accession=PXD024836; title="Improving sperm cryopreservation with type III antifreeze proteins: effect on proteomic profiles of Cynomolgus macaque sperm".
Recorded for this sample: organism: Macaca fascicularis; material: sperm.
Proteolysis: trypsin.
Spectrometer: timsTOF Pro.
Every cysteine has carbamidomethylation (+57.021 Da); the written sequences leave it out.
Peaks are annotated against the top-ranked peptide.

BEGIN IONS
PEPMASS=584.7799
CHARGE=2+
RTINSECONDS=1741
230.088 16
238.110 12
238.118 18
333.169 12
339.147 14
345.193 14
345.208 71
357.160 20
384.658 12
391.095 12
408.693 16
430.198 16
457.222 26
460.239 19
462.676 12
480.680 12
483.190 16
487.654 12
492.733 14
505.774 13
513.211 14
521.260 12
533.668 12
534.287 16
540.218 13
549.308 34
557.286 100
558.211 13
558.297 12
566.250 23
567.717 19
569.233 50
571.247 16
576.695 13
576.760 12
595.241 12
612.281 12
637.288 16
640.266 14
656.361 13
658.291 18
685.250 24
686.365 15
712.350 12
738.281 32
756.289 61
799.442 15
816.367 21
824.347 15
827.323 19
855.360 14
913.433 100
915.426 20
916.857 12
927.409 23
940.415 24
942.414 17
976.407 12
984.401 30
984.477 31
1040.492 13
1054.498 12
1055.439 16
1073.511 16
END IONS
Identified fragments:
  238.118 b3-H2O
  345.208 y3
  408.693 y7²⁺
  457.222 y8²⁺
  460.239 y4
  492.733 y9²⁺
  513.211 b5
  557.286 y5
  569.233 int PCVPD
  612.281 b6
  656.361 y6
  824.347 b8
  913.433 y8
  984.477 y9
  1054.498 y10-NH3
Rank 1: PSAPCVPDPTK
Probability: 99%
Close rivals: none
Mods: only the fixed ones
Error: -12.1 ppm
Backbone bonds with an ion: 7 of 10
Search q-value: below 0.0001
Neutral mass: 1167.545 Da
Residues whose order the peaks leave open: P1-S2, P9-K11